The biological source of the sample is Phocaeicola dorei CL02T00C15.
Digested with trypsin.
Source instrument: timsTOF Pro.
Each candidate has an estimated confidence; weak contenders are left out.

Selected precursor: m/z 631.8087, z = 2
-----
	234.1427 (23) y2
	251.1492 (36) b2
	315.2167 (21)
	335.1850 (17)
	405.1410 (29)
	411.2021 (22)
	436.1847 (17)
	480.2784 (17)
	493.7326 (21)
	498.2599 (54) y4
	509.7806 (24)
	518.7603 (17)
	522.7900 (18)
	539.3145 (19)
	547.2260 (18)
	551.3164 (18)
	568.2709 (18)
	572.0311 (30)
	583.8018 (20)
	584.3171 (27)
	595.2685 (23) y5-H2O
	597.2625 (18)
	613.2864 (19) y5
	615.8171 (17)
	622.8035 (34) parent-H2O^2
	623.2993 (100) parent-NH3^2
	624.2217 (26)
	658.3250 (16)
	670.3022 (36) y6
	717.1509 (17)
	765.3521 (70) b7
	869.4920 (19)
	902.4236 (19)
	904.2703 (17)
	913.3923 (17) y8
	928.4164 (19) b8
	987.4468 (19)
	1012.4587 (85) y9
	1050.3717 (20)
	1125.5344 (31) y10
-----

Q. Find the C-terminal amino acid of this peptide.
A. Lysine (K).

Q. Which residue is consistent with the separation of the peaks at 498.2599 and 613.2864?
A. gap=115.0265; residue=asparagine (N) with deamidation; residue mass=115.0269

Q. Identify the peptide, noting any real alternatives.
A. HLVQDGN(deam)YTSK
Probability correct: 99%

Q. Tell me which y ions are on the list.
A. y2, y4, y5, y6, y8, y9 and y10.